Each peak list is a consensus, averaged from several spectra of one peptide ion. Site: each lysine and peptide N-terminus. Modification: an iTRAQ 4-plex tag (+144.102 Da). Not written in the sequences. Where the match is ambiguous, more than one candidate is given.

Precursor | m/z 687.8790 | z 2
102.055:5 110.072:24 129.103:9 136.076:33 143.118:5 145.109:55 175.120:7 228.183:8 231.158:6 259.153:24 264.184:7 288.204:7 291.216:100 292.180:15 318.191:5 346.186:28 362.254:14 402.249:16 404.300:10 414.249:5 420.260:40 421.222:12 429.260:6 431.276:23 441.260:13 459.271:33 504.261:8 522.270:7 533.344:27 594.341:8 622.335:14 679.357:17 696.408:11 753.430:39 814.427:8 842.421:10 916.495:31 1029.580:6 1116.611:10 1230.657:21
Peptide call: NSLYGYIEK - very high, 99%
Modifications: only the fixed ones; Elemental formula: C58[13C]6H99N13[15N]2O18; Calculated mass: 1373.7435 Da; Intensity explained: 77%; Cleavages seen: 8 of 8; Order taken from the database: none
Matched peaks:
291.216  y1
145.109  tag ion
420.260  y2
753.430  y5
136.076  imm Y
459.271  b3
916.495  y6
346.186  b2
533.344  y3
259.153  b1
431.276  a3
679.357  b5
402.249  y2-H2O
622.335  b4
441.260  b3-H2O
696.408  y4
1116.611  y8
842.421  b6
814.427  a6
594.341  a4
231.158  a1
1029.580  y7
102.055  imm E
318.191  a2

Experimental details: The sample was prepared from Plasmodium falciparum. MS2 fragmentation method: HCD.